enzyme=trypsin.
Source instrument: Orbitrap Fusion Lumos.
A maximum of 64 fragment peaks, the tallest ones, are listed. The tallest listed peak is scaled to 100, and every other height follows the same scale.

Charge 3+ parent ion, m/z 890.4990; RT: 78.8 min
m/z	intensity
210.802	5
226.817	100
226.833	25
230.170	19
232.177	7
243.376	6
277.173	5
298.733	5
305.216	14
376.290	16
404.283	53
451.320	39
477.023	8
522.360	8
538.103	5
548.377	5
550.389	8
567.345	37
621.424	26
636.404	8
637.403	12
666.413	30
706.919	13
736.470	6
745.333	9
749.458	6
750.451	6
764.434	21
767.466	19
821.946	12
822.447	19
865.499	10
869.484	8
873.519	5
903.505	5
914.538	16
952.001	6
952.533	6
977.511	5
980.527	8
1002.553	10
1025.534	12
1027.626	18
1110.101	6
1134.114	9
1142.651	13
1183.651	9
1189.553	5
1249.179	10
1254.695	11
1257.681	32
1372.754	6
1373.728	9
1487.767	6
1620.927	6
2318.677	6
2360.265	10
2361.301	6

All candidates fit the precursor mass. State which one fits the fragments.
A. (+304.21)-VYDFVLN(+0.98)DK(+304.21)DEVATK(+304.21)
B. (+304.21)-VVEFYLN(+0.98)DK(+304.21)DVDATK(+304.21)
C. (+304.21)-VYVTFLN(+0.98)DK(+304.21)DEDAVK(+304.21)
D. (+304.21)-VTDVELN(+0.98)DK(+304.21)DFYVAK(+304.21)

C, that is, (+304.21)-VYVTFLN(+0.98)DK(+304.21)DEDAVK(+304.21). The b and y ion matches total 4 for A, 4 for B, 19 for C and 5 for D.

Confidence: confident, 99%
What each peak is:
404.283,b1
451.320,y1
567.345,b2
1257.681,b8
666.413,b3
621.424,y3
764.434,y8++
767.466,b4
822.447,y9++ 13C
1027.626,b6
376.290,a1
914.538,b5
305.216,whole tag
706.919,y7++
1142.651,b7
821.946,y9++
1002.553,y12++
865.499,y5
869.484,y10-H2O++
550.389,y2
980.527,y6
749.458,b4-H2O
1110.101,b14++
952.001,y11++